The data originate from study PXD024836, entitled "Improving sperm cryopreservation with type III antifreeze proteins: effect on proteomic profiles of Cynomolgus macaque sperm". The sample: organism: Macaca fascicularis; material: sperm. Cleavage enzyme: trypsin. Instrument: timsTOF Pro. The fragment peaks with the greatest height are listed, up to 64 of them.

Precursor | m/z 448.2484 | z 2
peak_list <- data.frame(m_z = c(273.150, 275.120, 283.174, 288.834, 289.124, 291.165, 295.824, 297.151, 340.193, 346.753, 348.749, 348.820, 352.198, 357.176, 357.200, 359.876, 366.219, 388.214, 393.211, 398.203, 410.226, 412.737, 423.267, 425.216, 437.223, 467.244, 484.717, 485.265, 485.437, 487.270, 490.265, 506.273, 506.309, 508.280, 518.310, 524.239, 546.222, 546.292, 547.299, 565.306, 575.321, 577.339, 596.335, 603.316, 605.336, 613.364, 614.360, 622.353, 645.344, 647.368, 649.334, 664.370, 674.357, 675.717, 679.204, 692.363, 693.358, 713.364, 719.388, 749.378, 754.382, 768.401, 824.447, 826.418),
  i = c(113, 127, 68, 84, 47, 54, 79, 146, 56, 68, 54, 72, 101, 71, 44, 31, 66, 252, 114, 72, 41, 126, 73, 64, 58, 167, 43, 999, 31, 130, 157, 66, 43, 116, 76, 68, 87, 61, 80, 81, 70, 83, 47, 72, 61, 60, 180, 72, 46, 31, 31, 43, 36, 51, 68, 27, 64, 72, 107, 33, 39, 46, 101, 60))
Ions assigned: 273.150 [y_3-H2O]; 283.174 [int GPK]; 291.165 [y_3]; 340.193 [int GGPK]; 388.214 [y_4]; 393.211 [b_5-H2O]; 412.737 [y_9++]; 485.265 [y_5]; 490.265 [b_6-H2O]; 508.280 [b_6]; 577.339 [a_7]; 596.335 [y_6-NH3]; 605.336 [b_7]; 613.364 [y_6]; 664.370 [a_8]; 674.357 [b_8-H2O]; 692.363 [b_8]; 749.378 [b_9]; 824.447 [y_9]
Top candidate: AGGPKPPSGK
Reliability: firm, 99%
Other contenders: none
Chemical formula: C39H66N12O12
Precursor error: -11.2 ppm
Matched intensity: 44%
Backbone bonds with an ion: 7 of 9
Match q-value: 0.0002
Cleavage: one end was not made by the enzyme